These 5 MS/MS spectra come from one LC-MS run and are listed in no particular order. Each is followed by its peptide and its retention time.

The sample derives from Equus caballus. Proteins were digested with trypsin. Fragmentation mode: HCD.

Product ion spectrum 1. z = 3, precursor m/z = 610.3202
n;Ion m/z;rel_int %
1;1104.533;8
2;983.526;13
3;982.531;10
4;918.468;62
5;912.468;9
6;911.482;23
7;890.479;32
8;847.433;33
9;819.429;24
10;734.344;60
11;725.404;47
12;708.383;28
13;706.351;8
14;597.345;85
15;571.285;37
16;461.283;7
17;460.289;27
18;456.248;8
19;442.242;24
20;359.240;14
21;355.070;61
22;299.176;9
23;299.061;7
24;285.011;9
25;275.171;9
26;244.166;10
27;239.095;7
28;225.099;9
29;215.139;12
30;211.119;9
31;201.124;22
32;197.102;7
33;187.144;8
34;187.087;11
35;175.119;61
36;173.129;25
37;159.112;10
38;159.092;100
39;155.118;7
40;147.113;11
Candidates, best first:
1. ARVDEYLAWQHTALR | confident
Assignments: 159.09: imm(W) | 175.12: y1 | 211.12: b2-NH3 | 299.18: y5++ | 359.24: y3 | 442.24: b4 | 456.25: y7++ | 460.29: y4 | 571.29: b5 | 597.35: y5 | 706.35: a6 | 708.38: y6-NH3 | 725.40: y6 | 734.34: b6 | 847.43: b7 | 890.48: a8 | 911.48: y7 | 918.47: b8 | 982.53: y8
Eluted at 70.9 min

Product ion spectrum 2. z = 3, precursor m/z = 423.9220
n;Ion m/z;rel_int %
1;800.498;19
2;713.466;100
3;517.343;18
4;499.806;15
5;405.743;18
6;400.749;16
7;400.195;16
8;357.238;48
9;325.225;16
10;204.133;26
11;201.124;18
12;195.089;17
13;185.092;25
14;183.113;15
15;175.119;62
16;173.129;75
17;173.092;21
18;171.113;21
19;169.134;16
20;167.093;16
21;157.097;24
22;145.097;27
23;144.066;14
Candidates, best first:
1. ATVTPSPVKGKGK | confident
Assignments: 145.10: a2 | 157.10: internal-PS-CO | 173.09: b2 | 173.13: internal-TV-CO | 183.11: internal-TV-H2O | 185.09: internal-PS | 201.12: internal-TV | 204.13: y2 | 325.23: internal-PVK | 357.24: y7++ | 400.75: y8++ | 499.81: y10++ | 517.34: y5 | 713.47: y7 | 800.50: y8
Eluted at 22.4 min

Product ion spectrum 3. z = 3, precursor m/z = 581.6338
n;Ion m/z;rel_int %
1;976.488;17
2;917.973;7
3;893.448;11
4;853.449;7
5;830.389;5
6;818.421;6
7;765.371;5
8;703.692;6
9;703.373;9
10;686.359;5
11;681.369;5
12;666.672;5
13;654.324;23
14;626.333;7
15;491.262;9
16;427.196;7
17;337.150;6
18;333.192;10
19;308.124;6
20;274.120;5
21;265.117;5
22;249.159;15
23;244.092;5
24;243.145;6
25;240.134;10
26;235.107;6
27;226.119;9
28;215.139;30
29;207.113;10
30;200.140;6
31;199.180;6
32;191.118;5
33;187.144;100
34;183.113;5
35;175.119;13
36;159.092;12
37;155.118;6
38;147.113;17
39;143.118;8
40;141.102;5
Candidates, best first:
1. KAFSGYLGTDQNKWK | confident
Assignments: 147.11: y1 | 159.09: imm(W) | 183.11: b2-NH3 | 200.14: b2 | 308.12: internal-SGY | 333.19: y2 | 491.26: b5 | 626.33: a6 | 654.32: b6 | 686.36: y5-NH3 | 818.42: y6 | 976.49: y8
Eluted at 52.2 min

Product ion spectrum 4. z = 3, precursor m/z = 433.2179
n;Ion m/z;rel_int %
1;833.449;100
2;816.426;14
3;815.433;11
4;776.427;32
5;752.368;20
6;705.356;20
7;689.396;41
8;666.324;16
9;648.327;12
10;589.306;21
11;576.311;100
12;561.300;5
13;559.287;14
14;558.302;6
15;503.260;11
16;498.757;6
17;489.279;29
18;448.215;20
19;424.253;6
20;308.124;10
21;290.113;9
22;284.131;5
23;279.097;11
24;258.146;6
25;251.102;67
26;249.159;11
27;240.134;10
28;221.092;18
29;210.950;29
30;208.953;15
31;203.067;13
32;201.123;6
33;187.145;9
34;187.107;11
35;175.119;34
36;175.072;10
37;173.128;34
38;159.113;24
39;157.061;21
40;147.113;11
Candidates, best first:
1. VSDYGSLSGREK | confident
Assignments: 147.11: y1 | 159.11: a2 | 173.13: internal-SL-CO | 175.07: internal-SD-CO | 187.11: b2 | 201.12: internal-SL | 203.07: internal-SD | 221.09: internal-YG | 251.10: internal-DY-CO | 258.15: y2-H2O | 279.10: internal-DY | 290.11: internal-YGS-H2O | 308.12: internal-YGS | 489.28: y4 | 498.76: y9++ | 558.30: y5-H2O | 559.29: y5-NH3 | 576.31: y5 | 689.40: y6 | 776.43: y7 | 815.43: y8-H2O | 816.43: y8-NH3 | 833.45: y8
Eluted at 30.6 min

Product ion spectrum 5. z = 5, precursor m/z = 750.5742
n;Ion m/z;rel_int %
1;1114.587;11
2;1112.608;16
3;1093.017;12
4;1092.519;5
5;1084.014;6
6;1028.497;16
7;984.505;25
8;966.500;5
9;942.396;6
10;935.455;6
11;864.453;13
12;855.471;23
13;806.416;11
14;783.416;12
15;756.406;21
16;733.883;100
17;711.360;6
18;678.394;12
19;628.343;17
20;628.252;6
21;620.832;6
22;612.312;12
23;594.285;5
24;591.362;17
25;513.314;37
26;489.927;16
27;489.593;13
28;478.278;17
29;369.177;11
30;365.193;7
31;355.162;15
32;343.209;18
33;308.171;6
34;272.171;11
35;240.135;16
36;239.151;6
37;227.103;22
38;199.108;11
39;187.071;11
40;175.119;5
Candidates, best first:
1. LGHGLLSGEYSKPAAESGDGEQVPEQKEVQDGIAPR | confident
Assignments: 175.12: y1 | 187.07: internal-GE | 199.11: internal-PE-CO | 227.10: internal-PE | 240.14: internal-PAA | 272.17: y2 | 308.17: b3 | 343.21: y3 | 355.16: internal-PEQ | 365.19: b4 | 369.18: internal-PAAE | 478.28: b5 | 489.59: y13+++ | 489.93: y13+++ isotope | 513.31: y5 | 591.36: b6 | 620.83: y11++ | 628.34: y6 | 678.39: b7 | 733.88: y13++ | 756.41: y7 | 783.42: y14++ | 855.47: y8 | 864.45: b9 | 935.46: b19++ | 966.50: y9-H2O | 984.51: y9 | 1092.52: b22++ | 1093.02: b22++ isotope | 1112.61: y10
Eluted at 69.2 min